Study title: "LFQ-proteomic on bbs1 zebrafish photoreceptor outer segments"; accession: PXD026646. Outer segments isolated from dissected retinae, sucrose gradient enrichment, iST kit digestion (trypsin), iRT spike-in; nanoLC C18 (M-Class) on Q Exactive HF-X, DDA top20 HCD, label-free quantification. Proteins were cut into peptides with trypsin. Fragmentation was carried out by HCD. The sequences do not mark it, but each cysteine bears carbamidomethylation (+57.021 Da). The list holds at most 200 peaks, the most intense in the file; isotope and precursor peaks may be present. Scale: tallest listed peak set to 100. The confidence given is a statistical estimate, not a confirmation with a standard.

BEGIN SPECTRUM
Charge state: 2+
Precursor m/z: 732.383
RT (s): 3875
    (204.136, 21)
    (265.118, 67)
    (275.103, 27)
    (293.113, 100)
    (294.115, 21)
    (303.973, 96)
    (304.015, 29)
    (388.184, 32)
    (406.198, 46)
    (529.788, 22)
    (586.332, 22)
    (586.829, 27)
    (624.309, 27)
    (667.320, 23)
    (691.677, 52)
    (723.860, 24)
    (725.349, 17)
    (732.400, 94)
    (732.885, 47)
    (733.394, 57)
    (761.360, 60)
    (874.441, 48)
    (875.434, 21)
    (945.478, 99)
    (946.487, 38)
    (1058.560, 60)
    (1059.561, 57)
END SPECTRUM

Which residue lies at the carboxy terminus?
K (lysine).

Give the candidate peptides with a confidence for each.
EYIIALHMTSTGK, 99%

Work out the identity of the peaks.
b2 = 293.113, y9 = 945.478, a2 = 265.118, y10 = 1058.560, y7 = 761.360, y10 iso1 = 1059.561, y8 = 874.441, b3 = 406.198, y9 iso1 = 946.487, b3-H2O = 388.184, y6 = 624.309, b2-H2O = 275.103, y11++ iso1 = 586.829, precursor-NH3++ = 723.860, y11++ = 586.332, y10++ = 529.788, y2 = 204.136, b2 iso1 = 294.115